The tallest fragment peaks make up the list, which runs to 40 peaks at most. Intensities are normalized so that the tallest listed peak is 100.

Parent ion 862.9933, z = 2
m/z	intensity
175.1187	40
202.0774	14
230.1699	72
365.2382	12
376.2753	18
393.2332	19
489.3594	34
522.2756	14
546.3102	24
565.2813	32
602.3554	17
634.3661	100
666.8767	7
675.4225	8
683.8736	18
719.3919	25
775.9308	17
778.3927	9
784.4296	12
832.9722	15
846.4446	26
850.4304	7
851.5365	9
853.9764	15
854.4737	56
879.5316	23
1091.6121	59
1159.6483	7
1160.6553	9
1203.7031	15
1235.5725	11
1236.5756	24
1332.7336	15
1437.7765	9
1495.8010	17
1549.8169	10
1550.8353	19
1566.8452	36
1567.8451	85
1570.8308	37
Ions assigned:
175.1187	y1
230.1699	tag ion
365.2382	a1
393.2332	b1
522.2756	b2
546.3102	b5++
602.3554	y8++
634.3661	y5
666.8767	y9++
683.8736	b7++
719.3919	b8++
775.9308	b9++
846.4446	y7
851.5365	a3
853.9764	precursor-H2O++
854.4737	precursor-NH3++
879.5316	b3
1091.6121	b5
1203.7031	y8
1332.7336	y9
1437.7765	b8
Suggested sequence: [+229.1629]-YEK[+229.1629]PDFQAIR 0.99
PTMs: a TMT 6/10/11-plex tag on the N-terminus and a TMT 6/10/11-plex tag on K3
Error: +3.3 ppm
Explained intensity: 60%
Bond coverage: 7 of 9

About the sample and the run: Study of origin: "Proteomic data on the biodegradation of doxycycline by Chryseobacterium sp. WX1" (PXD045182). The sample originates from Chryseobacterium sp. P567. Proteolysis: trypsin. Precursors were fragmented using HCD; instrument: Orbitrap Exploris 480.